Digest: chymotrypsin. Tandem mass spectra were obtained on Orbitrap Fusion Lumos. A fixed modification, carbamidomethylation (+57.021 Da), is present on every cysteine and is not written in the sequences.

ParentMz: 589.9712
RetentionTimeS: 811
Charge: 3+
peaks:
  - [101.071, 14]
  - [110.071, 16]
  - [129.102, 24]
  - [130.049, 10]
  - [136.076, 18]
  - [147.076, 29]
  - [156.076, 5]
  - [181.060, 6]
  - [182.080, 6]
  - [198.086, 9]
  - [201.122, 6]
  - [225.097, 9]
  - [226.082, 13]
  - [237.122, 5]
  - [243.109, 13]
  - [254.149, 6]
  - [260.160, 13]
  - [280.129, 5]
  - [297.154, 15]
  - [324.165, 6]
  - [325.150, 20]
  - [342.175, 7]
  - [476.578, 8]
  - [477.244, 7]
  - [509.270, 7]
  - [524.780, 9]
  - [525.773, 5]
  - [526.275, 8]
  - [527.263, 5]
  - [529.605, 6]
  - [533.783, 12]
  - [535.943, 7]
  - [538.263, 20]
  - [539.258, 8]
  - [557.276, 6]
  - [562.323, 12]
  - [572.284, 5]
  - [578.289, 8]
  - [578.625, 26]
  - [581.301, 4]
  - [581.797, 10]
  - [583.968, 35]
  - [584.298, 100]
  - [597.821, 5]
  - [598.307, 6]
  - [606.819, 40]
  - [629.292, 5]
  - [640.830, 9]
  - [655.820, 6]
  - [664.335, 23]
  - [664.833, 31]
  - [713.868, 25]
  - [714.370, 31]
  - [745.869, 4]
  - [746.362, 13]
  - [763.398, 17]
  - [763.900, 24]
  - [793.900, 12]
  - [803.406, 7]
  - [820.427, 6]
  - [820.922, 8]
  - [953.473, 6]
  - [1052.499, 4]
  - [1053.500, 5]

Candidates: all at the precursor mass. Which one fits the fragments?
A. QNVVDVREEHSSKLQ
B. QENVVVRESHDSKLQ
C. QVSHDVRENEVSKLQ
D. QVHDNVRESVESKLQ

(A)

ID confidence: near certain
Ion assignments: a(1) (101.071), Imm-H (110.071), y(1)-NH3 (130.049), y(1) (147.076), b(2)-H2O (225.097), b(2)-NH3 (226.082), b(2) (243.109), y(2) (260.160), b(3)-H2O (324.165), b(3)-NH3 (325.150), b(3) (342.175), y(13) 3+ (509.270), b(5)-H2O (538.263), y(5) (562.323), p-H2O 3+ (583.968), p-NH3 3+ (584.298), y(10)-H2O 2+ (597.821), y(10)-NH3 2+ (598.307), y(10) 2+ (606.819), y(11)-NH3 2+ (655.820), y(11) 2+ (664.335), y(11) 2+ 13C (664.833), y(12) 2+ (713.868), y(12) 2+ 13C (714.370), b(13)-H2O 2+ (745.869), b(13)-NH3 2+ (746.362), y(13) 2+ (763.398), y(13) 2+ 13C (763.900), y(14) 2+ (820.427), y(14) 2+ 13C (820.922), b(9)-NH3 (1052.499), b(9)-NH3 13C (1053.500)